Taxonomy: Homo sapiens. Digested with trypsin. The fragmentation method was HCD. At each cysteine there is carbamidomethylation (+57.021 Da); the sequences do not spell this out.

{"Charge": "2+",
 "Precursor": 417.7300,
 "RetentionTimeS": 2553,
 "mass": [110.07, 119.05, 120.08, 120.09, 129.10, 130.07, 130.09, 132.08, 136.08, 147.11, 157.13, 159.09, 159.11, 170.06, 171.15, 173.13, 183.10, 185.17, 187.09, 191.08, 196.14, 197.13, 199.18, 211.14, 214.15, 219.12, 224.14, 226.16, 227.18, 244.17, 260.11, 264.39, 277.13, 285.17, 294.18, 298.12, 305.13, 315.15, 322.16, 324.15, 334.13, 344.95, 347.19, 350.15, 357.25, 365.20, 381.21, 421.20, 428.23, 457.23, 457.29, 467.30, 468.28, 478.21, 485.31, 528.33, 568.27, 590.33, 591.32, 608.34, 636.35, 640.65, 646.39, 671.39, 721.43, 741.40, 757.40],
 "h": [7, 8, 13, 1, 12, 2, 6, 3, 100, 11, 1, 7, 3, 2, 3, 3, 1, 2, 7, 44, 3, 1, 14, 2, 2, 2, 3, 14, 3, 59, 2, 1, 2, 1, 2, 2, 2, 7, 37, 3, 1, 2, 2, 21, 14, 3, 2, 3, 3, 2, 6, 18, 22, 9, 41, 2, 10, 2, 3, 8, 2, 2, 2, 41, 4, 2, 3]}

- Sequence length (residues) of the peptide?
  The peptide has 6 residues.

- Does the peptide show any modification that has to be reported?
  No.

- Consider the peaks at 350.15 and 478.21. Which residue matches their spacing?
  Observed 128.06, residue mass 128.06, matched to glutamine (Q).

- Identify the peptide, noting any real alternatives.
  YWQLPK
Confidence in the match: high, 99%

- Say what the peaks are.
  129.10 -> y1-H2O, 130.09 -> y1-NH3, 136.08 -> imm(Y), 147.11 -> y1, 159.09 -> imm(W), 211.14 -> int. LP, 226.16 -> y2-H2O, 244.17 -> y2, 315.15 -> int. WQ, 322.16 -> a2, 350.15 -> b2, 357.25 -> y3, 428.23 -> int. WQL, 467.30 -> y4-H2O, 468.28 -> y4-NH3, 478.21 -> b3, 485.31 -> y4, 671.39 -> y5

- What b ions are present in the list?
  b2 and b3.

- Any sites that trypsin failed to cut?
  Zero.

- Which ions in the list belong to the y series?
  y1, y2, y3, y4 and y5.

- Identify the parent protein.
  Gem-associated protein 4 (GEMIN4, P57678), residues 711 to 716.